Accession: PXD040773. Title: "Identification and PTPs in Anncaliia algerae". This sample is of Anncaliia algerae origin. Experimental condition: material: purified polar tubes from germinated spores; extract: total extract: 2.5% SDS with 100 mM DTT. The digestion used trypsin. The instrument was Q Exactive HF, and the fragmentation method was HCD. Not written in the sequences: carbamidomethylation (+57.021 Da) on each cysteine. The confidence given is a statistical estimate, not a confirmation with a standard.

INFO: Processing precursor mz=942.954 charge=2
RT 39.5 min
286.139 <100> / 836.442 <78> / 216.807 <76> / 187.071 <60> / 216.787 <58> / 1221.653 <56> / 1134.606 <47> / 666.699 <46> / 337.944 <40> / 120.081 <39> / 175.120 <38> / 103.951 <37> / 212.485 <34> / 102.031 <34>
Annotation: y1 +R 175.12, y7 836.44, y10 +GLQ 1134.61, y11 +S 1221.65, b2 +GE 187.07, b3 +V 286.14, F immonium 120.08
Candidate peptides:
#1 GEVAFCSGLQGWGFTLR 0.90
Explained intensity: 56% | Bonds covered: 6 of 16 | Protein: Elongation factor 2 (H312_02739, A0A059EXU3) | Neutral mass: 1883.893 Da | Order taken from the database: G1-E2, A4-C6, G8-Q10, G11-L16